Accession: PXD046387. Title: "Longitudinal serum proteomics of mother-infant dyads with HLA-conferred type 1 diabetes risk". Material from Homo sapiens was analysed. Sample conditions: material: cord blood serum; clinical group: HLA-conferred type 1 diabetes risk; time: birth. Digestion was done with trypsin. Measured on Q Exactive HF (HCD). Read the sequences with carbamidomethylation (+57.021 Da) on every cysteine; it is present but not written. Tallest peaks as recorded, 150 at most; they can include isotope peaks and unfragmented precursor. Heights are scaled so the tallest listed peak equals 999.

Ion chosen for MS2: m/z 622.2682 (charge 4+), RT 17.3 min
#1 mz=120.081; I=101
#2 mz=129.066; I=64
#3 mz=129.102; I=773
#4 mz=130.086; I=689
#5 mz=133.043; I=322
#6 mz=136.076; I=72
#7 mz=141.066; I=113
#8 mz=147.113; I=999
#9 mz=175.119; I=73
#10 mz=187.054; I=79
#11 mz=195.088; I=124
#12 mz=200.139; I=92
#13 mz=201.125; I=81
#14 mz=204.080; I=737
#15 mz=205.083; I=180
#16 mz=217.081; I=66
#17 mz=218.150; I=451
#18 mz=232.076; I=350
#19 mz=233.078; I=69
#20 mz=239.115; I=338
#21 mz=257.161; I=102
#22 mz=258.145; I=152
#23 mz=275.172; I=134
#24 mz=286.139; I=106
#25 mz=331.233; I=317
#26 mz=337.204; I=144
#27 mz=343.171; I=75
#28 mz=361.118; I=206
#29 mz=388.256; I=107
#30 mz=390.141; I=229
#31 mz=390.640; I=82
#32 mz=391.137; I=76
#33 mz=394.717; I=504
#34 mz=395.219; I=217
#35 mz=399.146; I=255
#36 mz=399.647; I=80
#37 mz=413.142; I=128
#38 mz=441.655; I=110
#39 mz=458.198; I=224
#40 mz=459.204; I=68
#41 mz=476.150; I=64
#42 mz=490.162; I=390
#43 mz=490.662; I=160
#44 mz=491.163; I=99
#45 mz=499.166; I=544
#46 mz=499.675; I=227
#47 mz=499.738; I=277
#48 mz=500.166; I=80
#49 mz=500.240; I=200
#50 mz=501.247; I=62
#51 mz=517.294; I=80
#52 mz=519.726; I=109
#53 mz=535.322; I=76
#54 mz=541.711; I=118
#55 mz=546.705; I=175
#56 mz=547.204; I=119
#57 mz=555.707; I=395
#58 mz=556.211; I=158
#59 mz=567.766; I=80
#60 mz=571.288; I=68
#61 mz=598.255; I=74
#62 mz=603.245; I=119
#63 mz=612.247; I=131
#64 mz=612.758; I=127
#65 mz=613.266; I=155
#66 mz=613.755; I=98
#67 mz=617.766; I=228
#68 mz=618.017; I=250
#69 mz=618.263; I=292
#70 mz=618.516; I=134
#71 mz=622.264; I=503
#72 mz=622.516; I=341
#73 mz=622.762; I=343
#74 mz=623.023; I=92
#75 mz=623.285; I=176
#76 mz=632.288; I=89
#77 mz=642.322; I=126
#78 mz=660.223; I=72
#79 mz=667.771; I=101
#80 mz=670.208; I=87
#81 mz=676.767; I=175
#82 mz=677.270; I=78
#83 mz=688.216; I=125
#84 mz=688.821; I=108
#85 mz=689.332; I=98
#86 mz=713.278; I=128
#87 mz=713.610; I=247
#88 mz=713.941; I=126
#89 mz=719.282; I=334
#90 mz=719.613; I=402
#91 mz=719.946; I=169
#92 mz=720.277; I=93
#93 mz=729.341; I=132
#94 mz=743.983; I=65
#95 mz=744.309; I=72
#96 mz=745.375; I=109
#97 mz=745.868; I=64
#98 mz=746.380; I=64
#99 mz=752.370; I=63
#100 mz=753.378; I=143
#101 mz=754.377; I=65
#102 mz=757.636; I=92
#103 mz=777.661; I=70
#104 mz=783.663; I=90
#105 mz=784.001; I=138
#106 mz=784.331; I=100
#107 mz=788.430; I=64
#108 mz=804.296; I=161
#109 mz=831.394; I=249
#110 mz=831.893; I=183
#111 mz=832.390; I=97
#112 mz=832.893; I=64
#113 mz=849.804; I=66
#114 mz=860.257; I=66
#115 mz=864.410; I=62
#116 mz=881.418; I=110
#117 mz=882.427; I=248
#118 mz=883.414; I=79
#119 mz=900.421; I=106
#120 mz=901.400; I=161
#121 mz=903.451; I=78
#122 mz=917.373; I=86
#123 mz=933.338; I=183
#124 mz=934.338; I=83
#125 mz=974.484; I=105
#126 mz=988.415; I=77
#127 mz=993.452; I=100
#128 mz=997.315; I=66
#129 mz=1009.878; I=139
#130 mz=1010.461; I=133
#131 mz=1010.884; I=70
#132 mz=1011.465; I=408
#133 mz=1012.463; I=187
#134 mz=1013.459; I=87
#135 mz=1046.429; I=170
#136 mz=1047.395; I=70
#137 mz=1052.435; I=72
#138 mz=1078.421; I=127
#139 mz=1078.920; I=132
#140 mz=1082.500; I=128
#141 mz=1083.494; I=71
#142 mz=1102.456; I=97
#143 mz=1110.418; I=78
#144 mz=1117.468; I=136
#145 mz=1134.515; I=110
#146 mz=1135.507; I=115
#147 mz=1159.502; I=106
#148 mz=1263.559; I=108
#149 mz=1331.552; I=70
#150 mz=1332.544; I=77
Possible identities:
1) HTECCHGDLLECADDRADLAK | near certain, 99%
Mods: only the fixed ones; Chemical formula: C98H156N32O38S3; Share of listed intensity explained: 63%; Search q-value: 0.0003; Source protein: Albumin (ALB, P02768); Position in protein: 266-286; Organism: Homo sapiens; Measured neutral mass: 2485.044 Da
Assignments:
  147.113 y1
  218.150 y2
  331.233 y3
  517.294 y5
  337.204 y6²⁺
  788.430 y7
  394.717 y7²⁺
  903.451 y8
  974.484 y9
  1134.515 y10
  567.766 y10²⁺
  1263.559 y11
  632.288 y11²⁺
  688.821 y12²⁺
  745.375 y13²⁺
  831.394 y15²⁺
  783.663 y20³⁺
  239.115 b2
  688.216 b5
  413.142 b6²⁺
  441.655 b7²⁺
  997.315 b8
  499.166 b8²⁺
  1110.418 b9
  555.707 b9²⁺
  612.247 b10²⁺
  676.767 b11²⁺
  849.804 b14²⁺
  1078.421 b18²⁺
  719.282 b18³⁺
  129.102 y1-H2O
  130.086 y1-NH3
  200.139 y2-H2O
  201.125 y2-NH3
  670.208 b5-H2O
  490.162 b8-H2O²⁺
  546.705 b9-H2O²⁺
  603.245 b10-H2O²⁺
  667.771 b11-H2O²⁺
  660.223 a5
  617.766 precursor-H2O⁴⁺
  618.017 precursor-NH3⁴⁺
  622.264 precursor⁴⁺
  195.088 HG internal
  204.080 CA-CO internal
  232.076 CA internal
  286.139 GDL internal
  343.171 DRA internal
  361.118 ECA internal
  458.198 ADDR internal
  133.043 imm. C(cam)
  205.083 CA-CO internal isotope
  233.078 CA internal isotope
  395.219 y7²⁺ isotope
  459.204 ADDR internal isotope
  490.662 b8-H2O²⁺ isotope
  491.163 b8-H2O²⁺ 2nd isotope
  547.204 b9-H2O²⁺ isotope
  556.211 b9²⁺ isotope
  618.263 precursor-NH3⁴⁺ isotope
  618.516 precursor-NH3⁴⁺ 2nd isotope
  622.516 precursor⁴⁺ isotope
  622.762 precursor⁴⁺ 2nd isotope
  677.270 b11²⁺ isotope
  719.613 b18³⁺ isotope
  719.946 b18³⁺ 2nd isotope
  720.277 b18³⁺ 3rd isotope
  784.001 y20³⁺ isotope
  784.331 y20³⁺ 2nd isotope
  831.893 y15²⁺ isotope
  832.390 y15²⁺ 2nd isotope
  832.893 y15²⁺ 3rd isotope
  1078.920 b18²⁺ isotope